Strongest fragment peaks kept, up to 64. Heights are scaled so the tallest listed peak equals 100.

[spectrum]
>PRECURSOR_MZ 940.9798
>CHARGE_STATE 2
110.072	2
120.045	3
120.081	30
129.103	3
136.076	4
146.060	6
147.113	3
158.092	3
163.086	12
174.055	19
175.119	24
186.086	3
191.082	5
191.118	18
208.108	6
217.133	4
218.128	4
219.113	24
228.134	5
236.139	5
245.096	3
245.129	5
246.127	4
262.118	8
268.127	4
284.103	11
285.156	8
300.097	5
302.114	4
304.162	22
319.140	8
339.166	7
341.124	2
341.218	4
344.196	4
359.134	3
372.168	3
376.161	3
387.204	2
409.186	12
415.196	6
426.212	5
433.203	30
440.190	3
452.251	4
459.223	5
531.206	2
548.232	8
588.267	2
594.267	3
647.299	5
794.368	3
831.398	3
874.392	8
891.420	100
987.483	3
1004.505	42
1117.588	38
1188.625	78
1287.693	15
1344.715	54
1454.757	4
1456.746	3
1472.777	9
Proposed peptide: FAW[Trp->Kynurenin]QGVALLPFVDEER, 0.90
Formula: C88H129N21O25; Calculated monoisotopic mass: 1879.9468 Da; Matched intensity: 81%; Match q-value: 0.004; Precursor neutral mass: 1879.945 Da; Order not shown by the fragments: F1-A2
Identified fragments: y7 (891.420), y10 (1188.625), y12 (1344.715), y8 (1004.505), y9 (1117.588), immonium F (120.081), y3 (433.203), b2 (219.113), y1 (175.119), y2 (304.162), a2 (191.118), y11 (1287.693), b3 (409.186), y13 (1472.777), y4 (548.232), int(AW[Trp->Kynurenin]) (262.118), int(W[Trp->Kynurenin]Q) (319.140), y7-NH3 (874.392), int(QGV) (285.156), y3-H2O (415.196), int(PFVD) (459.223), y5 (647.299), int(PF) (245.129), int(GVA) (228.134), int(GVAL) (341.218), int(PFV) (344.196), y13-H2O (1454.757), int(PF-CO) (217.133), int(QG) (186.086), y8-NH3 (987.483), int(W[Trp->Kynurenin]QG) (376.161), b5 (594.267), y6 (794.368), y1-NH3 (158.092), int(PFVDE) (588.267), y4-NH3 (531.206)

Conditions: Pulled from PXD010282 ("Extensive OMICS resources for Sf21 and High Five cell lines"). Species listed for the study: Spodoptera frugiperda and Trichoplusia ni. Experimental condition: strain: Sf21; material: cells; extract: tryptic peptides, high pH reversed-phase prefractionated; method: MaxQuant Andromeda peak list, HCD FTMS. Peptides were produced with trypsin as the protease. Multiply charged fragments may be listed at their singly charged m/z, since the data were charge-deconvoluted.